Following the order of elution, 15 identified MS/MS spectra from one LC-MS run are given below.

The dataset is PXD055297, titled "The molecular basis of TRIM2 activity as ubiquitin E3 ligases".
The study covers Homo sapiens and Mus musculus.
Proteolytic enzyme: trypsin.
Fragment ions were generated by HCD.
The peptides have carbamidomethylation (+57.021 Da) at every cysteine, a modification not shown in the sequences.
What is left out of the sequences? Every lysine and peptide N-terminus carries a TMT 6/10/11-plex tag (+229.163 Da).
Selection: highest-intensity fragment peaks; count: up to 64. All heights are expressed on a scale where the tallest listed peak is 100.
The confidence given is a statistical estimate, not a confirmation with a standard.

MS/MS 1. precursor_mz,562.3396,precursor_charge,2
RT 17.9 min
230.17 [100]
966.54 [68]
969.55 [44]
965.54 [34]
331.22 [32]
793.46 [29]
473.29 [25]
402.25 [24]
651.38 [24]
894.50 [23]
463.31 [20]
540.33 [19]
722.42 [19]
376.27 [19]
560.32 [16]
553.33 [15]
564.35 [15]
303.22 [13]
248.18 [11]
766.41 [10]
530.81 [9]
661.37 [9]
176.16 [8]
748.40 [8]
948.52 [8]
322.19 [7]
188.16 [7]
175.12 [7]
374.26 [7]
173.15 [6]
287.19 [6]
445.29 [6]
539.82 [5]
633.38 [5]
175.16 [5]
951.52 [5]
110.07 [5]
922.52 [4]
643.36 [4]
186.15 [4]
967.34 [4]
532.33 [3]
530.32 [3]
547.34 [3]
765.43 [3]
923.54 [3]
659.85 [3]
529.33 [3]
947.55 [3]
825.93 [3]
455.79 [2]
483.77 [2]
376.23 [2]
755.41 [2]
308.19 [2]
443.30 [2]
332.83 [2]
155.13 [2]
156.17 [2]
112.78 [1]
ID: TAASTSK
Reliability: 99%
Annotation: 230.17 intact tag; 303.22 a1; 331.22 b1; 374.26 a2; 376.27 y1; 402.25 b2; 445.29 a3; 463.31 y2; 473.29 b3; 532.33 a4; 553.33 precursor-H2O^2+; 560.32 b4; 564.35 y3; 633.38 y4-H2O; 643.36 b5-H2O; 651.38 y4; 661.37 b5; 722.42 y5; 748.40 b6; 793.46 y6

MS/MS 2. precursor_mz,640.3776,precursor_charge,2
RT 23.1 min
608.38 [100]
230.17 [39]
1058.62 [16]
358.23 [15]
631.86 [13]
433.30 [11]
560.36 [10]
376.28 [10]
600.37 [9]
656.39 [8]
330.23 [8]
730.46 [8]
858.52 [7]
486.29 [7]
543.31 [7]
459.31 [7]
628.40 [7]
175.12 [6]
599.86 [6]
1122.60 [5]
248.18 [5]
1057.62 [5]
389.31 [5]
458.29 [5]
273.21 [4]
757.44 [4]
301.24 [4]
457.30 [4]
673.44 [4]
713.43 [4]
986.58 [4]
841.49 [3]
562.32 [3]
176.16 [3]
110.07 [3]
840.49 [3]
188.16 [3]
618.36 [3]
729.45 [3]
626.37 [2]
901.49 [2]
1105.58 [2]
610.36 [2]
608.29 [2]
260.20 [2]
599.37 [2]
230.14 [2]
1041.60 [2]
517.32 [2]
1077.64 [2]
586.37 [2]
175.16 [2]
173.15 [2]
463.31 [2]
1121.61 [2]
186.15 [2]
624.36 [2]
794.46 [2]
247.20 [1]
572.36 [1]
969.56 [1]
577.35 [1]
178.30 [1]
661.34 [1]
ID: QQGITM(+15.99)K
Reliability: 99%
Annotation: 230.17 intact tag; 330.23 a1; 358.23 b1; 376.28 y1; 458.29 a2; 459.31 y2-CH4SO; 486.29 b2; 543.31 b3; 560.36 y3-CH4SO; 608.38 precursor-CH4SO^2+; 624.36 y3; 628.40 a4; 631.86 precursor-NH3^2+; 656.39 b4; 729.45 a5; 730.46 y5-CH4SO; 757.44 b5; 794.46 y5

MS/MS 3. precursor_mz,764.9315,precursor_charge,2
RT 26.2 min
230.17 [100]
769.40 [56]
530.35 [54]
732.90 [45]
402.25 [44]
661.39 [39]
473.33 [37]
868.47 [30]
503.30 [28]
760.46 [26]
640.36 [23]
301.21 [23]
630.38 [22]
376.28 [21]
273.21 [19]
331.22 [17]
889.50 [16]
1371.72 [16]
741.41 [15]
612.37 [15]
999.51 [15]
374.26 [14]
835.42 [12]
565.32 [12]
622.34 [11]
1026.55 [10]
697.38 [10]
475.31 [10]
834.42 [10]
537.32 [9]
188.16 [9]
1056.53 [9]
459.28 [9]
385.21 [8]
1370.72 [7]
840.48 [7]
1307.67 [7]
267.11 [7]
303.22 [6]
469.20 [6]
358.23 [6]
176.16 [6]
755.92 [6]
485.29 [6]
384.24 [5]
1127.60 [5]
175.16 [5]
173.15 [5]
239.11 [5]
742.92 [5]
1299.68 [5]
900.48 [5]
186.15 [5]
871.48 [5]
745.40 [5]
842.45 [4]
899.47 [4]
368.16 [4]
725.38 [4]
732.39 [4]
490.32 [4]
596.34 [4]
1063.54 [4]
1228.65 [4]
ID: ATTHEVMGPK
Reliability: 99%
Annotation: 230.17 intact tag; 239.11 internal TH; 267.11 internal HE; 273.21 a1; 301.21 b1; 368.16 internal THE; 374.26 a2; 376.28 y1; 384.24 b2-H2O; 385.21 b5^2+; 402.25 b2; 469.20 internal TTHE; 473.33 y2; 475.31 a3; 485.29 b3-H2O; 503.30 b3; 530.35 y3; 612.37 a4; 622.34 b4-H2O; 640.36 b4; 661.39 y4; 741.41 a5; 755.92 precursor-H2O^2+; 760.46 y5; 769.40 b5; 840.48 a6; 868.47 b6; 871.48 y6-H2O; 889.50 y6; 999.51 b7; 1026.55 y7; 1056.53 b8; 1127.60 y8; 1228.65 y9

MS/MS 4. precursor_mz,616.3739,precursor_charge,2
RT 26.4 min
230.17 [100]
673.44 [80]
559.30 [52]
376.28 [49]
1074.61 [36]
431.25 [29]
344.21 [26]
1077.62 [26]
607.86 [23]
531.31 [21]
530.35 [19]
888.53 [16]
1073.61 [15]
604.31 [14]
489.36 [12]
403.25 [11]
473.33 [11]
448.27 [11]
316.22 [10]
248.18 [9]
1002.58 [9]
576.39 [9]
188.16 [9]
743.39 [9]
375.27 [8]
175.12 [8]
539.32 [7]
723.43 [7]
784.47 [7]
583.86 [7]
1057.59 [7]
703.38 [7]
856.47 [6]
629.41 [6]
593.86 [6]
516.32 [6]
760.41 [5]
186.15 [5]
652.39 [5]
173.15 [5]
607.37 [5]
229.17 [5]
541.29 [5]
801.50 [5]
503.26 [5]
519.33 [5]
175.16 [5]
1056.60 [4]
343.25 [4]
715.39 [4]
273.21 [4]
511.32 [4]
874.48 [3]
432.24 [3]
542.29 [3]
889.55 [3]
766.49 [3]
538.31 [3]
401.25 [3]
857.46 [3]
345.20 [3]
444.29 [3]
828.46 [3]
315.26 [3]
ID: NSQPSLK
Reliability: 99%
Annotation: 230.17 intact tag; 316.22 a1; 344.21 b1; 376.28 y1; 403.25 a2; 431.25 b2; 489.36 y2; 531.31 a3; 541.29 b3-H2O; 559.30 b3; 576.39 y3; 607.37 precursor-H2O^2+; 607.86 precursor-NH3^2+; 673.44 y4; 715.39 a5; 743.39 b5; 784.47 y5-NH3; 801.50 y5; 856.47 b6; 888.53 y6

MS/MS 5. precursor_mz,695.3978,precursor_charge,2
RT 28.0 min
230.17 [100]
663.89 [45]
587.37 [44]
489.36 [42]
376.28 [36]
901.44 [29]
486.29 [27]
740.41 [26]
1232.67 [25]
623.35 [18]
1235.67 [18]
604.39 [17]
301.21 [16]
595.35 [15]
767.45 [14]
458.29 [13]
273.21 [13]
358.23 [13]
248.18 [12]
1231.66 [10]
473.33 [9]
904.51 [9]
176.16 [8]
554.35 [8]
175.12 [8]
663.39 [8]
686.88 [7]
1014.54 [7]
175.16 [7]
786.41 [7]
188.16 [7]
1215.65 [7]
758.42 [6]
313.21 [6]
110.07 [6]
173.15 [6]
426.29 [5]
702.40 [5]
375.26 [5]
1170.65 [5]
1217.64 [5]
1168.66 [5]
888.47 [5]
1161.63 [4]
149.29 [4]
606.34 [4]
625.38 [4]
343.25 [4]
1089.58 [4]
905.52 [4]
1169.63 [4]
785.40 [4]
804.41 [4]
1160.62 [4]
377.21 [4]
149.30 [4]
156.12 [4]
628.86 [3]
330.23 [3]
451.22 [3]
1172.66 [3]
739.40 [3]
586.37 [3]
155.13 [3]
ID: AGQHYDLK
Reliability: 99%
Annotation: 110.07 H immonium; 230.17 intact tag; 273.21 a1; 301.21 b1; 330.23 a2; 358.23 b2; 376.28 y1; 451.22 b6^2+; 458.29 a3; 486.29 b3; 489.36 y2; 586.37 y3-H2O; 595.35 a4; 604.39 y3; 623.35 b4; 686.88 precursor-NH3^2+; 758.42 a5; 767.45 y4; 786.41 b5; 901.44 b6; 904.51 y5; 1014.54 y6-H2O; 1089.58 y7

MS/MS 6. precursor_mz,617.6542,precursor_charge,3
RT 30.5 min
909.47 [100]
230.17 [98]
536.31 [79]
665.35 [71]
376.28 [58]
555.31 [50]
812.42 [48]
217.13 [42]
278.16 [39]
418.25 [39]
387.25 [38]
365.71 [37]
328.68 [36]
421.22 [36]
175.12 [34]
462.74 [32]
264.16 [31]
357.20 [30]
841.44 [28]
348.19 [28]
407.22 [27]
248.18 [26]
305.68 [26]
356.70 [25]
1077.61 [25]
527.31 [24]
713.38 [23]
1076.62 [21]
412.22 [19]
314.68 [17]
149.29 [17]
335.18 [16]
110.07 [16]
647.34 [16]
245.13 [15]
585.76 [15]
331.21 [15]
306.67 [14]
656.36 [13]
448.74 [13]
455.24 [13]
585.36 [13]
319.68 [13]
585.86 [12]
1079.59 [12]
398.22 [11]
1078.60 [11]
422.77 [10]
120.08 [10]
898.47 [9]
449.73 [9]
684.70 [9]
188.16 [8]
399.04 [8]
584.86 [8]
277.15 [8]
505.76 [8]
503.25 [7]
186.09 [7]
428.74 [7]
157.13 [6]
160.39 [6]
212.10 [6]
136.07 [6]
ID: TSHTGQTPFECK
Reliability: 99%
Annotation: 110.07 H immonium; 120.08 F immonium; 186.09 internal GQ; 217.13 internal PF-CO; 230.17 intact tag; 245.13 internal PF; 278.16 b3^2+; 319.68 b4-H2O^2+; 328.68 b4^2+; 331.21 b1; 348.19 b5-H2O^2+; 357.20 b5^2+; 376.28 y1; 412.22 b6-H2O^2+; 418.25 b2; 421.22 b6^2+; 455.24 y5^2+; 462.74 b7-H2O^2+; 505.76 y6^2+; 527.31 a3; 536.31 y2; 555.31 b3; 647.34 y3-H2O; 656.36 b4; 665.35 y3; 713.38 b5; 812.42 y4; 841.44 b6; 909.47 y5

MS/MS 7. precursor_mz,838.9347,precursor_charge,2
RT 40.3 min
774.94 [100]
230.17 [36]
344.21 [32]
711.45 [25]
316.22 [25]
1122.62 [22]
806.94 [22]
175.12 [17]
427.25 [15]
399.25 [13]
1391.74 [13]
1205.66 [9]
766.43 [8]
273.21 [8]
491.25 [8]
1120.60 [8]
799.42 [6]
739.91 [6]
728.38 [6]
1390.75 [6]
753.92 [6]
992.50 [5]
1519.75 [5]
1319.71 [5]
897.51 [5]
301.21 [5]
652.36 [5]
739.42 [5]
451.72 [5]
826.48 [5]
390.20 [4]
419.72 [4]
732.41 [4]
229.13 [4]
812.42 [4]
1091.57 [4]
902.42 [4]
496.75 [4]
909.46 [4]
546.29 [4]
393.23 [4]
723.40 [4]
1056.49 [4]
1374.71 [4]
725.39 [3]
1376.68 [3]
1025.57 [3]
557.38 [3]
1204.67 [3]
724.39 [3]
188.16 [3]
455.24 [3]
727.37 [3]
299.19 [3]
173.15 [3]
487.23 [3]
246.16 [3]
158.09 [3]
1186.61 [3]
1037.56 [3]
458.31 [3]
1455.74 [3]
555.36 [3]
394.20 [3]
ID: NM(+15.99)PQADAM(+15.99)VLVAR
Reliability: 99%
Annotation: 158.09 y1-NH3; 175.12 y1; 229.13 y2-NH3; 230.17 intact tag; 246.16 y2; 316.22 a1; 344.21 b1; 427.25 b2-CH4SO; 458.31 y4; 491.25 b2; 557.38 y5; 652.36 b4-CH4SO; 711.45 y7-CH4SO; 723.40 b5-CH4SO; 806.94 precursor-CH4SO^2+; 826.48 y8-CH4SO; 897.51 y9-CH4SO; 902.42 b6; 909.46 b7-CH4SO; 1025.57 y10-CH4SO; 1122.62 y11-CH4SO; 1186.61 y11

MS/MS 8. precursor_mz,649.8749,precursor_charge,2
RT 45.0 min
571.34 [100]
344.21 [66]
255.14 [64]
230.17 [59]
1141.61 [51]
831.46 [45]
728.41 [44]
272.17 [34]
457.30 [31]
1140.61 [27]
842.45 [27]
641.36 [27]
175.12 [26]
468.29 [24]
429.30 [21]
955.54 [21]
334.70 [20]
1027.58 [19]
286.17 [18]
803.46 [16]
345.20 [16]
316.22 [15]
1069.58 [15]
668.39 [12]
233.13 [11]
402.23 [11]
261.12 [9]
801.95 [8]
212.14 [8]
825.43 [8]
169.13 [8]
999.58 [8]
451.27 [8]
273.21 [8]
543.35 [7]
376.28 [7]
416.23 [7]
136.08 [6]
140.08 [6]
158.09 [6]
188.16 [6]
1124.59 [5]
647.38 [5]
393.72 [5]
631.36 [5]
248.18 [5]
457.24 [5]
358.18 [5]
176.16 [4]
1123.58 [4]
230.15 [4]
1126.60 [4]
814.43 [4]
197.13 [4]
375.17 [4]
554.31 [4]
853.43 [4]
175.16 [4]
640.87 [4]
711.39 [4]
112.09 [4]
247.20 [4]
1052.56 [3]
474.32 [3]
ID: NINPYPVPR
Reliability: 99%
Annotation: 112.09 R-NH3 immonium; 136.08 Y immonium; 158.09 y1-NH3; 169.13 internal PV-CO; 175.12 y1; 197.13 internal PV; 230.17 intact tag; 233.13 internal PY-CO; 255.14 y2-NH3; 261.12 internal PY; 272.17 y2; 316.22 a1; 344.21 b1; 358.18 internal PYP; 375.17 internal NPY; 429.30 a2; 451.27 y4-NH3; 457.30 b2; 468.29 y4; 543.35 a3; 554.31 b3-NH3; 571.34 b3; 631.36 y5; 640.87 precursor-H2O^2+; 641.36 precursor-NH3^2+; 668.39 b4; 711.39 y6-NH3; 728.41 y6; 803.46 a5; 814.43 b5-NH3; 825.43 y7-NH3; 831.46 b5; 842.45 y7; 955.54 y8; 999.58 a7; 1027.58 b7

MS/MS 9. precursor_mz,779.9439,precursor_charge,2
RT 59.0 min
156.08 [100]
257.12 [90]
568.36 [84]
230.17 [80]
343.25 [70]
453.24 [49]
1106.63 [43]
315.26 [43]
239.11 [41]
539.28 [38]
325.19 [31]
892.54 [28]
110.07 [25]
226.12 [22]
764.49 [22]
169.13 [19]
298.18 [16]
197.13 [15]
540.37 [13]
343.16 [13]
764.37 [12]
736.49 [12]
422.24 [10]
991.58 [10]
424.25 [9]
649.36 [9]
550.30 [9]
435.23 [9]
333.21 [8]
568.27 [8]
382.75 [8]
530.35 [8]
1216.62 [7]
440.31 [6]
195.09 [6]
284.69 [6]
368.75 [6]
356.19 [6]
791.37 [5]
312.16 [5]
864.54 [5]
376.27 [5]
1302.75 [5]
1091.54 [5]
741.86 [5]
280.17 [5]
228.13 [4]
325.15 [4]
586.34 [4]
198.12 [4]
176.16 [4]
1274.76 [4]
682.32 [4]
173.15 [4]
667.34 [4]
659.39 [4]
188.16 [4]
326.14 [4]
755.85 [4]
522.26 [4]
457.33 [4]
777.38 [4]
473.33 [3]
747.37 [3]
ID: LPQPVYETVQR
Reliability: 90%
Annotation: 230.17 intact tag; 315.26 a1; 325.19 internal QPV; 343.25 b1; 422.24 internal PQPV; 440.31 b2; 540.37 a3; 568.36 b3; 736.49 a5; 764.49 b5; 1216.62 y10

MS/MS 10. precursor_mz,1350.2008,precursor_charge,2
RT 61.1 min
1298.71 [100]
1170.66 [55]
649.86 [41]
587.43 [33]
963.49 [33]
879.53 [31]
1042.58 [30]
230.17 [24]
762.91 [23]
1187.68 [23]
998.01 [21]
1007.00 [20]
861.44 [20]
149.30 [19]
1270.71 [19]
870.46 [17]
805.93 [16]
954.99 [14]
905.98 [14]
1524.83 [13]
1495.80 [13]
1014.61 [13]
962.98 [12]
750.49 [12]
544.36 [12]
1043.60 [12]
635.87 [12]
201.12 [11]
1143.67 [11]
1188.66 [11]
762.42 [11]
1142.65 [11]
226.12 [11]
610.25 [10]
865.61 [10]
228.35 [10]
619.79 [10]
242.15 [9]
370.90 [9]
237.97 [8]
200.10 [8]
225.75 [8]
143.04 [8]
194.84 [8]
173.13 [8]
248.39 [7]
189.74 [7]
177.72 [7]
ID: KYEYQQPQSQADSVQLSLE
Reliability: 90%
Annotation: 230.17 intact tag; 587.43 b1; 750.49 b2; 805.93 b9^2+; 861.44 b10-NH3^2+; 879.53 b3; 962.98 b12^2+; 998.01 b13-NH3^2+; 1042.58 b4; 1170.66 b5; 1270.71 a6; 1298.71 b6

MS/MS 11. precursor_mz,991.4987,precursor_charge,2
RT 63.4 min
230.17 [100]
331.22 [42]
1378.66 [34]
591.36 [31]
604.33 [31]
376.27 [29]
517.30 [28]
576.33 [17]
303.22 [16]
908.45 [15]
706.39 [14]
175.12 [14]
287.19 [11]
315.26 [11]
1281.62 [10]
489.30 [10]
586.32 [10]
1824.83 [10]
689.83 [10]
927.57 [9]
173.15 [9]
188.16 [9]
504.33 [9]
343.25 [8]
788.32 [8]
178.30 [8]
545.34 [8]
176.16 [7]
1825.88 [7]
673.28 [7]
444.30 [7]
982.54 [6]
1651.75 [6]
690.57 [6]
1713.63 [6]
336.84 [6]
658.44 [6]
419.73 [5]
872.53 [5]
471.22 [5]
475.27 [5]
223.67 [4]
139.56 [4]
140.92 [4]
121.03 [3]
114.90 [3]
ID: TWSPPFESDDSQK
Reliability: 99%
Annotation: 230.17 intact tag; 303.22 a1; 331.22 b1; 376.27 y1; 471.22 internal PPFE; 489.30 a2; 504.33 y2; 517.30 b2; 576.33 a3; 586.32 b3-H2O; 591.36 y3; 604.33 b3; 673.28 internal PPFESD; 689.83 y10^2+; 706.39 y4; 908.45 y6; 1281.62 y9; 1378.66 y10; 1651.75 y12

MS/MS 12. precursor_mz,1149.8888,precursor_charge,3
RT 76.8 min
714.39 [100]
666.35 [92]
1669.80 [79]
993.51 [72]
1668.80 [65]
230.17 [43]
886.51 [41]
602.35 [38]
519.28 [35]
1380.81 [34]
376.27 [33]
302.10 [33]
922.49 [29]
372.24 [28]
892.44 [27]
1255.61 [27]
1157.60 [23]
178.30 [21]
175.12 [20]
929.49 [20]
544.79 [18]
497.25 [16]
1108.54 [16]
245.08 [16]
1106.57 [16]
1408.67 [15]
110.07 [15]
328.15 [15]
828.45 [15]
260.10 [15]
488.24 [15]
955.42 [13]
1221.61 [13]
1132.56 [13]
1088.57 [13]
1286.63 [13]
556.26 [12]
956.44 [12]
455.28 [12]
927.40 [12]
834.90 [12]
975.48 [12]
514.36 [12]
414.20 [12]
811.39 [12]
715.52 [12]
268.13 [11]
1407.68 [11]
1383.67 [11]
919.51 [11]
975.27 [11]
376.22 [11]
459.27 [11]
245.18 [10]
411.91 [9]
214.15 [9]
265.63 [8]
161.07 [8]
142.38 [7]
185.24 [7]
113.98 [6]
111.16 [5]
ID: AAM(+15.99)FPETLDEGMQIPSTQFDAAHPTNVQR
Reliability: 99%
Annotation: 110.07 H immonium; 175.12 y1; 230.17 intact tag; 245.08 internal DE; 260.10 internal MQ; 302.10 internal DEG; 372.24 b2; 455.28 b3-CH4SO; 519.28 b3; 556.26 internal PETLD; 602.35 b4-CH4SO; 666.35 b4; 714.39 y6; 834.90 y15^2+; 892.44 b6; 922.49 y8; 929.49 b7-CH4SO; 975.48 b7-H2O; 1088.57 b8-H2O; 1106.57 b8; 1108.54 y10; 1157.60 b9-CH4SO; 1221.61 b9; 1255.61 y11; 1383.67 y12; 1407.68 b11; 1668.80 y15; 1669.80 y15 13C

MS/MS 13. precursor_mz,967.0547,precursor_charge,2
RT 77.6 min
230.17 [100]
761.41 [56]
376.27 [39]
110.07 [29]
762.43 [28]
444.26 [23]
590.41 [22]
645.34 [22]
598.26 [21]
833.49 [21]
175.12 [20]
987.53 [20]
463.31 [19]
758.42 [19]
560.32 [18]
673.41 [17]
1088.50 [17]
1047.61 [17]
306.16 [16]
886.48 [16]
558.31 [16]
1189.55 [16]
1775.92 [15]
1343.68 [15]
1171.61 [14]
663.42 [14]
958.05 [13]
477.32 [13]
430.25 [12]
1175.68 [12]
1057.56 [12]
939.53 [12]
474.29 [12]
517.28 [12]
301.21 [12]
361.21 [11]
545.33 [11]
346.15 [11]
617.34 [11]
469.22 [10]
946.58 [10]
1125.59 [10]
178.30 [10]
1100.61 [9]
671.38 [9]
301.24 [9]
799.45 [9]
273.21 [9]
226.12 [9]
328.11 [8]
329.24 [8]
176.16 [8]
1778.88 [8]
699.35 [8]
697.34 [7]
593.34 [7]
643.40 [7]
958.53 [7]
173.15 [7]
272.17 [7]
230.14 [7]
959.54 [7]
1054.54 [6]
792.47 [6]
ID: AESQLQTIAGDLTK
Reliability: 99%
Annotation: 230.17 intact tag; 273.21 a1; 301.21 b1; 376.27 y1; 430.25 b2; 477.32 y2; 517.28 b3; 590.41 y3; 645.34 b4; 758.42 b5; 833.49 y6; 886.48 b6; 958.05 precursor-H2O^2+; 987.53 b7; 1047.61 y8; 1100.61 b8; 1175.68 y9
Likely co-fragmented peptide: MIATDPDDTHAYNVADFESLSK (3+), giving 463.31 y2; 474.29 b2; 545.33 b3; 663.42 y4; 792.47 y5; 939.53 y6; 1088.50 b8; 1125.59 y8; 1189.55 b9

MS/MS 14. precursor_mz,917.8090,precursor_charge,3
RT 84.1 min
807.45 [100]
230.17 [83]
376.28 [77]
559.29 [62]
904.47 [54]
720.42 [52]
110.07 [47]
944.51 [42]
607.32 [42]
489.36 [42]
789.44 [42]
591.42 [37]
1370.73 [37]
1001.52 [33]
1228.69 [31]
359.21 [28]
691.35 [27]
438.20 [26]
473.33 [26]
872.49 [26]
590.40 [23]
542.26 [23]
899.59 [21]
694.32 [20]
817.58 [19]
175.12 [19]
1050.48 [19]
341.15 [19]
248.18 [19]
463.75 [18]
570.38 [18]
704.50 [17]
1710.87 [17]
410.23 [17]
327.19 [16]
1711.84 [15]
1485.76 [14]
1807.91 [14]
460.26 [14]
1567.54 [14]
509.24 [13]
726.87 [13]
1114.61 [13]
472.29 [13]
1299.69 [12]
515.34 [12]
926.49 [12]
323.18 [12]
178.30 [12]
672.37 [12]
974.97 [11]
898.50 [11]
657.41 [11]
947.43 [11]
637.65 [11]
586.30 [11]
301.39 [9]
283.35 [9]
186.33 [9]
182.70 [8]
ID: ETFLSHPPQDAANLESLIPSAER
Reliability: 99%
Annotation: 110.07 H immonium; 175.12 y1; 230.17 intact tag; 341.15 internal PQD; 359.21 b1; 438.20 internal PPQD; 460.26 b2; 463.75 b6-H2O^2+; 509.24 internal PPQDA; 542.26 y5-NH3; 559.29 y5; 607.32 b3; 672.37 y6; 691.35 b10^2+; 720.42 b4; 726.87 b11^2+; 789.44 b5-H2O; 807.45 b5; 872.49 y8; 904.47 y17^2+; 926.49 b6-H2O; 944.51 b6; 974.97 b16-H2O^2+; 1001.52 y9; 1114.61 y10; 1299.69 y12; 1370.73 y13; 1485.76 y14; 1710.87 y16; 1807.91 y17

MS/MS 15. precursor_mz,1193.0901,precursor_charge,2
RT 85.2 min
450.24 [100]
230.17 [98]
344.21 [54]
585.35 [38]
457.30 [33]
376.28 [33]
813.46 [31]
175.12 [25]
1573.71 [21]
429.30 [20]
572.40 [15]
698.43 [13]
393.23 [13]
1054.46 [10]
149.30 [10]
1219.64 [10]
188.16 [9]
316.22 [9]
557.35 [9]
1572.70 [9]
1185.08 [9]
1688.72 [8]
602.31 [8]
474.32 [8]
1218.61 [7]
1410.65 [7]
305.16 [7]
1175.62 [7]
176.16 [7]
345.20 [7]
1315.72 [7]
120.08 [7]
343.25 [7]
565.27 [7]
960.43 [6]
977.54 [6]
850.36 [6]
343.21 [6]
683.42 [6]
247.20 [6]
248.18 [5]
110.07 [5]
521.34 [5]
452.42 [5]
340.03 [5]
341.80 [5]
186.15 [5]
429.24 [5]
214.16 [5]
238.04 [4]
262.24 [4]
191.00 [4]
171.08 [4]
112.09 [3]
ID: NLQLDYNQISCIEDGAFR
Reliability: 99%
Annotation: 112.09 R-NH3 immonium; 120.08 F immonium; 175.12 y1; 230.17 intact tag; 305.16 y2-NH3; 316.22 a1; 344.21 b1; 429.30 a2; 450.24 y4; 457.30 b2; 557.35 a3; 565.27 y5; 585.35 b3; 698.43 b4; 813.46 b5; 1054.46 y9; 1218.61 b8; 1572.70 y13